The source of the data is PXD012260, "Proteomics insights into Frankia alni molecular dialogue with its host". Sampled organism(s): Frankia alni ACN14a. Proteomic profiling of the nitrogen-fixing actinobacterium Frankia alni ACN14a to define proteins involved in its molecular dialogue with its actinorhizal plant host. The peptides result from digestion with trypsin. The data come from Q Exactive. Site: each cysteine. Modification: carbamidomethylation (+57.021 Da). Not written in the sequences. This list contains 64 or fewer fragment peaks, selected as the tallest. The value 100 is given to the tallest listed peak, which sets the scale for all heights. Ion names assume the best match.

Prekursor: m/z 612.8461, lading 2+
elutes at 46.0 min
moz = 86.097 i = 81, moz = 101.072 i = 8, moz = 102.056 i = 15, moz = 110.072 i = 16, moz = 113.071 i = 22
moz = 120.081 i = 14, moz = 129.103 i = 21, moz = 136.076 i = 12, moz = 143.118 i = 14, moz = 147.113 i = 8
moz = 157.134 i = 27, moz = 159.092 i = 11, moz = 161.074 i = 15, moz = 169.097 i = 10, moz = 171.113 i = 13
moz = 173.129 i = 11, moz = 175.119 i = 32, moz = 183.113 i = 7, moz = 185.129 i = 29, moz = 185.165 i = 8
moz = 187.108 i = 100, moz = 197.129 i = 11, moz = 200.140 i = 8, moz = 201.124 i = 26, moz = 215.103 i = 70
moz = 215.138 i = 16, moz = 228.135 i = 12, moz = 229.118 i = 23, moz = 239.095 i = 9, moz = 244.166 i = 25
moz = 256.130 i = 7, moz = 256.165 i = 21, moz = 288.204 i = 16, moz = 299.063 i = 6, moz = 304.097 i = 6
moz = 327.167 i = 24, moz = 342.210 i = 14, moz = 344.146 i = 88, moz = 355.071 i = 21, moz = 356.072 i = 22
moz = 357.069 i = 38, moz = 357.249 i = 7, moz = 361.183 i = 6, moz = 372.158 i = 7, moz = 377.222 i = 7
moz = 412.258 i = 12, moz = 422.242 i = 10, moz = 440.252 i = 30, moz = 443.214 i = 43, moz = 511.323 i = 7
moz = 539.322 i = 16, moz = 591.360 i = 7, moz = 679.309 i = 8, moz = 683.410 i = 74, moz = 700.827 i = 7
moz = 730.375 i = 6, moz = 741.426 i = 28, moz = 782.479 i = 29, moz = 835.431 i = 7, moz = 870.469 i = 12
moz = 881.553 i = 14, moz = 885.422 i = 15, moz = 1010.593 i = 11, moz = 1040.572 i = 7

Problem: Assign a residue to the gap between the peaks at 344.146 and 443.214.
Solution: The match is valine (V): gap 99.068, residue mass 99.068.

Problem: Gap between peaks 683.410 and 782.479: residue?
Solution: A difference of 99.069 is observed; it matches valine (V), residue mass 99.068.

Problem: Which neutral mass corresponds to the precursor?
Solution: Neutral mass: 1223.678 Da; formula: (m/z − 1.00728) × 2.

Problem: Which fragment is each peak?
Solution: 86.097 (imm L/I), 102.056 (imm E), 129.103 (y1-H2O+), 147.113 (y1+), 157.134 (int(AL-CO)), 185.129 (int(AL)), 187.108 (a2+), 197.129 (int(VP)), 201.124 (int(VE-CO)), 215.103 (b2+), 229.118 (int(VE)), 244.166 (y2+), 256.130 (int(PSA)), 256.165 (int(AAL)), 327.167 (int(PSAA)), 342.210 (y7++), 344.146 (b3+), 357.249 (y3+), 440.252 (int(PSAAL)), 443.214 (b4+), 683.410 (y7+), 782.479 (y8+), 881.553 (y9+), 1010.593 (y10+)

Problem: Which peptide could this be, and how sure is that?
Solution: {"DVEVVPSAALPK": 0.99}

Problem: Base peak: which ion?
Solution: The peak at m/z 187.108 is the ion a2+, which here means the first 2 residues (DV), charge 1+, minus CO.

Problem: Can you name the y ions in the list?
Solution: y1, y2, y3, y7, y8, y9 and y10.